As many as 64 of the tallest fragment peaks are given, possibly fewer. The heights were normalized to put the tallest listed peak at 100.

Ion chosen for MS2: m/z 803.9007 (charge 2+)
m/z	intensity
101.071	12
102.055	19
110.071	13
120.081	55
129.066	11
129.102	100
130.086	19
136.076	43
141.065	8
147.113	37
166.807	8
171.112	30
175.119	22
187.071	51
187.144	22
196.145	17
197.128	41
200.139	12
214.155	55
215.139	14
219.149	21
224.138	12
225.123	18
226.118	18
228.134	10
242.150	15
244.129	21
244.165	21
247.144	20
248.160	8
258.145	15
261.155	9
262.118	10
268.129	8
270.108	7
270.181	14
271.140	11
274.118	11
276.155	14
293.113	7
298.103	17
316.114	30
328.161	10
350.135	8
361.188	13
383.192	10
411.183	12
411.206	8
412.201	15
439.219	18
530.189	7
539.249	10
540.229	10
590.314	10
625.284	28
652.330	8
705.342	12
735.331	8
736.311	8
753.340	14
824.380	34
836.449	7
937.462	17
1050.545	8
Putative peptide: QLGEELLAQGEYEK [99%]
Formula: C70H111N17O26
Calculated mass: 1605.7886 Da
Mass error: -1.1 ppm
Share of listed intensity explained: 51%
Cleavages seen: 9 of 13
Observed mass: 1605.787 Da
Residues the ladder does not order: Q1-L2, G3-E5, G10-E11
Fragment assignments: {"101.071": "a1", "102.055": "Imm-E", "129.102": "y1-18", "130.086": "y1-17", "136.076": "Imm-Y", "147.113": "y1", "214.155": "a2", "224.138": "b2-18", "225.123": "b2-17", "242.150": "b2", "258.145": "y2-18", "276.155": "y2", "298.103": "internal GEE-18", "316.114": "internal GEE", "350.135": "internal GEY", "411.183": "b4-17", "439.219": "y3", "539.249": "b5-18", "540.229": "b5-17", "625.284": "y5", "652.330": "b6-18", "735.331": "y6-18", "736.311": "y6-17", "753.340": "y6", "824.380": "y7", "836.449": "b8-18", "937.462": "y8", "1050.545": "y9"}

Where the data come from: organism=Homo sapiens. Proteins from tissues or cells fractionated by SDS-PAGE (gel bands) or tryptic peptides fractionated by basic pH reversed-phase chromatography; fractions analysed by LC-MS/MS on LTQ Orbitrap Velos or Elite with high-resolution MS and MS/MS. The peptide ions were fragmented by HCD.